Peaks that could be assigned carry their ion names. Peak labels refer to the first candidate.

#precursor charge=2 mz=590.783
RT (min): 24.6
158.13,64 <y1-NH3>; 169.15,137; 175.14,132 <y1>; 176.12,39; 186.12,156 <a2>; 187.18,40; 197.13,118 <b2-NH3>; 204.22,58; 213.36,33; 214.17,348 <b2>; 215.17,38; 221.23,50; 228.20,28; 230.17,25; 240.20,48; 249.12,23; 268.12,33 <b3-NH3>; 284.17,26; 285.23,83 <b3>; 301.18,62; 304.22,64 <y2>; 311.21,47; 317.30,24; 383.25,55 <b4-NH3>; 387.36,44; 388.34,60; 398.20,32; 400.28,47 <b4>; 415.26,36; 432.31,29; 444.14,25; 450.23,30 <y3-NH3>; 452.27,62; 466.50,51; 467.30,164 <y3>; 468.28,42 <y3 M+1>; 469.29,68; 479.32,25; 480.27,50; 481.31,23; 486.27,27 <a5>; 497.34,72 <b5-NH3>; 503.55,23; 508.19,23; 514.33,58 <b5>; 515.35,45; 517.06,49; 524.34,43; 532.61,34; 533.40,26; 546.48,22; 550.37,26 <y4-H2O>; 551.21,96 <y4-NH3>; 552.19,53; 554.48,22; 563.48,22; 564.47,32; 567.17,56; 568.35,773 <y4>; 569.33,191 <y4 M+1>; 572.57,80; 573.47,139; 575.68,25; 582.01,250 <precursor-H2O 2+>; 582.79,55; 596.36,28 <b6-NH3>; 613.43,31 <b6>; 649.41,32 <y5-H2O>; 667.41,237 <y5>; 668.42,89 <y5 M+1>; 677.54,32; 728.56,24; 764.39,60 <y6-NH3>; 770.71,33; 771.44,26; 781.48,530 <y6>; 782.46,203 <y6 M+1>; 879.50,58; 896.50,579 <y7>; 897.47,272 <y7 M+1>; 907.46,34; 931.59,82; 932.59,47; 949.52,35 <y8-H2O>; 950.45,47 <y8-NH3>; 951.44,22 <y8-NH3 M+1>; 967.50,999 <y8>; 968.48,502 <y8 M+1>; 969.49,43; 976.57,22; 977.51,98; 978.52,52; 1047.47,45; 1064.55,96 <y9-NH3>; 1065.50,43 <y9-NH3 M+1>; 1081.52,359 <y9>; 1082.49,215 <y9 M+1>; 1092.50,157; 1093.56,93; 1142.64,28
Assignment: VNADNVTYER (near certain)
PTMs: none | Molecular formula: C49H77N15O19 | Monoisotopic mass: 1179.5520 Da | Share of listed intensity explained: 72% | Backbone bonds with an ion: 9 of 9 | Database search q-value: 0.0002 | Observed mass: 1179.551 Da | Stretches of unproven order: none

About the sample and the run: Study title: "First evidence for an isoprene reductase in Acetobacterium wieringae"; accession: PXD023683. Experimental condition: organism: enrichment culture (Acetobacterium wieringae and Comamonas sp.); material: cells; medium: H2/bicarbonate minimal medium; treatment: isoprene; time: 10 days. Cleaved with trypsin. The spectra come from Orbitrap Fusion Lumos, and fragmentation was by HCD. The fragment scans are low resolution (about ±0.5 m/z).